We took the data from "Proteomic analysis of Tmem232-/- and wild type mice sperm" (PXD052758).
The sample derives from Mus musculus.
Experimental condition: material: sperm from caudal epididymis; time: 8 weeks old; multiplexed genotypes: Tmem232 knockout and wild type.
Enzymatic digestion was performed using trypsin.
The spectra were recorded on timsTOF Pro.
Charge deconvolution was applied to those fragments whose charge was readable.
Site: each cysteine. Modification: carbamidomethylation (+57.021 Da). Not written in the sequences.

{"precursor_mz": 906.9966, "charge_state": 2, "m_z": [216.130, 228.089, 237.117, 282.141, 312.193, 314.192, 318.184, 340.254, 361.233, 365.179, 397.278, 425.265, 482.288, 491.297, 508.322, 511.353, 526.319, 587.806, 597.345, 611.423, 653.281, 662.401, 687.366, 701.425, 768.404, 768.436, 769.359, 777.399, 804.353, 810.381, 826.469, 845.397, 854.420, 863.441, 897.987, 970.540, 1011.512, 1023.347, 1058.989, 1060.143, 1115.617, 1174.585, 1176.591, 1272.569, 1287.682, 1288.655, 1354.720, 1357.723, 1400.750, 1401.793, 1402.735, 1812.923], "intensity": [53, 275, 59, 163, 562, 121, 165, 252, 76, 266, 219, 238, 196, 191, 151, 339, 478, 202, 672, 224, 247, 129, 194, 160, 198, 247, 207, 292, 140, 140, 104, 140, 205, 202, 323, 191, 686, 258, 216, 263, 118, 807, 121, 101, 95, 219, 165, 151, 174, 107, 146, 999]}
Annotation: y5 = 597.345, y9 = 1011.512, y10 +Y = 1174.585, y10²⁺ = 587.806, y11 +L = 1287.682, y12 +I = 1400.750, b5 = 526.319, b3-H2O = 282.141, b5-H2O = 508.322, b9-H2O = 970.540, precursor-H2O²⁺ = 897.987, PTL internal = 312.193, PTLILY internal = 701.425
Call: TPTLILYGELDHTLAR
Reliability: 90%
Other candidates: none found
PTMs: none
Calculated monoisotopic mass: 1811.9781 Da
Share of listed intensity explained: 37%
Bonds covered: 5 of 15
Protein match: Protein ABHD14A (Abhd14a, Q922Q6)
Location: 188-203
Species: Mus musculus
Residues whose order the peaks leave open: T1-L4, G8-D11, H12-R16